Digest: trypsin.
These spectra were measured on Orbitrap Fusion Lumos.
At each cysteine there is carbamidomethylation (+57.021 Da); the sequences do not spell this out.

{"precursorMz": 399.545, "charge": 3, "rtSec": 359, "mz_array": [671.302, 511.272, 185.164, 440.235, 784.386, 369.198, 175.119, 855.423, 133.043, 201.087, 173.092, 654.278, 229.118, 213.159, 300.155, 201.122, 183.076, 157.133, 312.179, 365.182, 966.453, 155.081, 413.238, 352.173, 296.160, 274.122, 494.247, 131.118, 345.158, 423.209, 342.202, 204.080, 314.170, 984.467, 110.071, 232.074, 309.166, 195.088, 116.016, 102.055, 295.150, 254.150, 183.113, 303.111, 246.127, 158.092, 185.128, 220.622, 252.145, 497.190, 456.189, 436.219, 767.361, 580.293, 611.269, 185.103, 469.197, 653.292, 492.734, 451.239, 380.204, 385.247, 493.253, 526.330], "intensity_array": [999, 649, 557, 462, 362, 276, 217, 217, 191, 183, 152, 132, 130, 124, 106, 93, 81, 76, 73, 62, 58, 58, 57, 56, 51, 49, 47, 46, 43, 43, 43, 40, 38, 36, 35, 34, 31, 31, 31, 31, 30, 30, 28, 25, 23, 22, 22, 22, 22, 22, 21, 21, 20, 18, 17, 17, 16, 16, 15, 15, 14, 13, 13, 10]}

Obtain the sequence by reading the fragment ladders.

The precursor at m/z 399.545 with charge 3+ has a neutral mass of 1195.613 Da.

Reading the y ions from the C-terminus, with water plus a proton (19.018) as the start:
y1 175.119: +156.101 = R
y2 312.179: +137.060 = H
y3 369.198: +57.019 = G
y4 440.235: +71.037 = A
y5 511.272: +71.037 = A
y6 671.302: +160.030 = C(+57.02)
y7 784.386: +113.084 = L/I
y8 855.423: +71.037 = A
y9 984.467: +129.044 = E
Between the last y ion and the whole peptide (MH+): 212.15 = perhaps L/I + V (order unknown)

b series (read from the N-terminus; start 1.007, a proton):
b2 213.159: +212.152 = perhaps L/I + V (order unknown)
b3 342.202: +129.043 = E
b4 413.238: +71.036 = A

Sequence with mass gaps: [212.152]EALCAAGHR. L is written for L/I.

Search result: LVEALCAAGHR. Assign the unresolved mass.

LV weighs 212.152, for the gap of 212.152.
The peptide's calculated mass is 1195.613 Da.

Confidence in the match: 99%
Fragment assignments: {"175.119": "y1+", "312.179": "y2+", "369.198": "y3+", "185.103": "y3++", "440.235": "y4+", "220.622": "y4++", "511.272": "y5+", "671.302": "y6+", "784.386": "y7+", "855.423": "y8+", "984.467": "y9+", "492.734": "y9++", "213.159": "b2+", "342.202": "b3+", "413.238": "b4+", "158.092": "y1-NH3+", "295.150": "y2-NH3+", "352.173": "y3-NH3+", "423.209": "y4-NH3+", "494.247": "y5-NH3+", "654.278": "y6-NH3+", "767.361": "y7-NH3+", "966.453": "y9-H2O+", "185.164": "a2+", "385.247": "a4+", "157.133": "internal-AL-CO", "173.092": "internal-EA-CO", "183.076": "internal-EA-H2O", "185.128": "internal-AL", "195.088": "internal-GH", "201.087": "internal-EA", "201.122": "internal-VE-CO", "204.080": "internal-CA-CO", "229.118": "internal-VE", "232.074": "internal-CA", "246.127": "internal-LC-CO", "274.122": "internal-LC", "296.160": "internal-EAL-H2O", "300.155": "internal-VEA", "303.111": "internal-CAA", "314.170": "internal-EAL", "345.158": "internal-ALC", "102.055": "immonium E", "110.071": "immonium H", "133.043": "immonium C(cam)"}